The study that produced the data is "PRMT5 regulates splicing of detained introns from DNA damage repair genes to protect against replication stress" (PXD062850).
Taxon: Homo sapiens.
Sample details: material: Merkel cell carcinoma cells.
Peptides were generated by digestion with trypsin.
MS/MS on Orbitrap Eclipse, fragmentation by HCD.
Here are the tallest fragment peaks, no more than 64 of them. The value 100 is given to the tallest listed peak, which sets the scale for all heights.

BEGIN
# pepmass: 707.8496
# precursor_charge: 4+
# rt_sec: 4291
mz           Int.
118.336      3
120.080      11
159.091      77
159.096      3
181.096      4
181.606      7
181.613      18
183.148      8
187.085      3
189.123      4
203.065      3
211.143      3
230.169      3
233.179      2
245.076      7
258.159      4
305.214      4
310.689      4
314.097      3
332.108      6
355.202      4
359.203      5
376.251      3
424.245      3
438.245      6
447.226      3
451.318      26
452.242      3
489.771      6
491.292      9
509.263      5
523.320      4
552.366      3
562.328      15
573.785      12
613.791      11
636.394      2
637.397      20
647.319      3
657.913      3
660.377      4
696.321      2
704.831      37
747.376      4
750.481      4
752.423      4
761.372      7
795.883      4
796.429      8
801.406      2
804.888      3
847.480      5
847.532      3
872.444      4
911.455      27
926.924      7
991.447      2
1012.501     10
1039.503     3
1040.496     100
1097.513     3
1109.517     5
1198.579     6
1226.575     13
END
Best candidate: (tmtpro)-AFHGWNEFDISEDEPLWK(tmtpro) [probable, 90%]
PTMs: a TMTpro tag on the N-terminus and a TMTpro tag on K18
Formula: C120[13C]14H188N26[15N]4O37
Mass error: -14.5 ppm
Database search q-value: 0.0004
Species: Homo sapiens
Precursor neutral mass: 2827.369 Da
Fragment matches:
y1 451.318
y2 637.397
y3 750.481
y4 847.532
b1 376.251
b2 523.320
b3 660.377
b4 2+ 359.203
b5 2+ 452.242
b6 2+ 509.263
b7 2+ 573.785
b8 2+ 647.319
b9 2+ 704.831
b10 2+ 761.372
b11 2+ 804.888
b13 2+ 926.924
b14 2+ 991.447
y2-NH3 2+ 310.689
b9-NH3 2+ 696.321
b11-H2O 2+ 795.883
int. PL-CO 183.148
int. PL 211.143
int. ED 245.076
int. SED-H2O 314.097
int. SED 332.108
imm. F 120.080
imm. W 159.091
whole tag 305.214